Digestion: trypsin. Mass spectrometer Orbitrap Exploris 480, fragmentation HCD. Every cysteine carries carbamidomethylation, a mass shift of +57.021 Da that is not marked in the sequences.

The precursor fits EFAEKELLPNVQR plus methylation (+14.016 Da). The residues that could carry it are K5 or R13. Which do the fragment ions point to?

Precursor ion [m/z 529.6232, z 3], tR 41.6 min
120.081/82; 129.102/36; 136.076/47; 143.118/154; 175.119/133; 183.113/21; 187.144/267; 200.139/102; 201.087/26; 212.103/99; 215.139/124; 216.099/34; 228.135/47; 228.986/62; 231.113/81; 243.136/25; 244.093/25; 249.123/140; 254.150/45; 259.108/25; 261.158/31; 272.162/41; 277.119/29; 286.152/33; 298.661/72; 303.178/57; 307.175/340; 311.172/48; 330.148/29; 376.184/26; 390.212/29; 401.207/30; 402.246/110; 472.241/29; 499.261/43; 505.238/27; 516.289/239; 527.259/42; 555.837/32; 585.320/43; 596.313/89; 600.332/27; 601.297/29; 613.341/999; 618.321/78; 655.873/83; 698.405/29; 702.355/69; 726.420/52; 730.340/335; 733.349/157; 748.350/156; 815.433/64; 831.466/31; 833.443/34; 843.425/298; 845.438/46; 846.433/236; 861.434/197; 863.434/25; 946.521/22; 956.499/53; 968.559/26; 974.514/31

The site turns out to be K5: EFAEK[Methyl]ELLPNVQR. Compatible with y5^2+ at 307.175, y4 at 516.289 and y5 at 613.341: K5. Not compatible: R13.

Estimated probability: 0.85
Annotated peaks:
- immonium F, 120.08
- y1, 175.12
- VQ-28 internal, 200.14
- AE internal, 201.09
- PN internal, 212.10
- EL-28 internal, 215.14
- VQ internal, 228.14
- EL internal, 243.14
- a2, 249.12
- EK[Methyl]-18 internal, 254.15
- b2-18, 259.11
- EK[Methyl] internal, 272.16
- b2, 277.12
- y2-17, 286.15
- y5-17^2+, 298.66
- y2, 303.18
- y5^2+, 307.18
- PNV internal, 311.17
- b3-18, 330.15
- y3, 402.25
- AEK[Methyl]E internal, 472.24
- y4-17, 499.26
- y4, 516.29
- y9^2+, 555.84
- y5-17, 596.31
- b5-18, 601.30
- y5, 613.34
- y11^2+, 655.87
- y6, 726.42
- b6-18, 730.34
- b6, 748.35
- a7, 833.44
- b7-18, 843.43
- b7, 861.43
- a8, 946.52
- b8-18, 956.50
- y8, 968.56
- b8, 974.51